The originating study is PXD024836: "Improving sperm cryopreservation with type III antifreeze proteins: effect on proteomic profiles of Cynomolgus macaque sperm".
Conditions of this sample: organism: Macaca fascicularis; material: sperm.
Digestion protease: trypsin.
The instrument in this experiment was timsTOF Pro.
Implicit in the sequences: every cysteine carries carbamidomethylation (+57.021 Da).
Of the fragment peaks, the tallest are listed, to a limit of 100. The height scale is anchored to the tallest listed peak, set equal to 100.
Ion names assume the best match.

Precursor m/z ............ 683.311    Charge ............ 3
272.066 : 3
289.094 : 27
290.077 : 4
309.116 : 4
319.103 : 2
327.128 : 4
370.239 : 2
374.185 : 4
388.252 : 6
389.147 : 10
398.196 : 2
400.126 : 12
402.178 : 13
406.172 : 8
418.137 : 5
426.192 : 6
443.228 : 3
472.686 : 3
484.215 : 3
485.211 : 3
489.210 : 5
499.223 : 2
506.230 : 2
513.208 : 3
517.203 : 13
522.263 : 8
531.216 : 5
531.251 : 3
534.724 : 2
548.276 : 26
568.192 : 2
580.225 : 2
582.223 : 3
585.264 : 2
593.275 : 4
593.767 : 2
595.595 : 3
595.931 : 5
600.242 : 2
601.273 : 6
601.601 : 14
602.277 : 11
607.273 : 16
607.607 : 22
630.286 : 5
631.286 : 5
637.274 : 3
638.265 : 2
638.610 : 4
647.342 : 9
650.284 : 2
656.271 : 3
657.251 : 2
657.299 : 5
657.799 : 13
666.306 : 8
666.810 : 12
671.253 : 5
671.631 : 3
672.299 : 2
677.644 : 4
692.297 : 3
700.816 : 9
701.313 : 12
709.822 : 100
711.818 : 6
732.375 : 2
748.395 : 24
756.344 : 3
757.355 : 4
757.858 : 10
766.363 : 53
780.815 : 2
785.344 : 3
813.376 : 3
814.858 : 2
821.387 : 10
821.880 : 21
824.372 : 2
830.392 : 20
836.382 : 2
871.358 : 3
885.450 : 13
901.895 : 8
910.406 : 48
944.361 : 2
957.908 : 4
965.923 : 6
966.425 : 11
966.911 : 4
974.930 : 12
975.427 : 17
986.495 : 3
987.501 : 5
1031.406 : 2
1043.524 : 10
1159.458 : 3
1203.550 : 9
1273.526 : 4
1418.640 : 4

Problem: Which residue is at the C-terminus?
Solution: Lysine (K).

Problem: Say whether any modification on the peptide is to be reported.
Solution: No.

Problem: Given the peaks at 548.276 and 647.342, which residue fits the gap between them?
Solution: The gap is 99.066, which matches valine (V), residue mass 99.068.

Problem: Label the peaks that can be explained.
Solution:
388.252,y3+ +QLK
548.276,y4+ +C
647.342,y5+ +V
748.395,y6+ +T
885.450,y7+ +H
443.228,y7++
986.495,y8+ +T
1043.524,y9+ +G
522.263,y9++
1203.550,y10+ +C
602.277,y10++
666.306,y11++ +Q
1418.640,y12+ +S
709.822,y12++
766.363,y13++ +I
830.392,y14++ +Q
910.406,y15++ +C
607.273,y15+++
974.930,y16++ +E
650.284,y16+++
389.147,b3+ +VEC
517.203,b4+ +Q
630.286,b5+ +I
370.239,y3-H2O+
531.251,y4-NH3+
593.275,y10-H2O++
593.767,y10-NH3++
657.299,y11-H2O++
657.799,y11-NH3++
700.816,y12-H2O++
701.313,y12-NH3++
757.355,y13-H2O++
757.858,y13-NH3++
821.387,y14-H2O++
821.880,y14-NH3++
901.895,y15-NH3++
965.923,y16-H2O++
966.425,y16-NH3++
489.210,a4+
272.066,EC-H2O internal
289.094,CQ internal
290.077,EC internal
319.103,CGT internal
400.126,ECQ-H2O internal
402.178,CQI internal
418.137,ECQ internal
531.216,ECQI internal
607.607,y15+++ 13C
666.810,y11++ 13C
975.427,y16++ 13C

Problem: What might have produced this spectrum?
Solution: VECQISQCGTHTVCQLK [99%]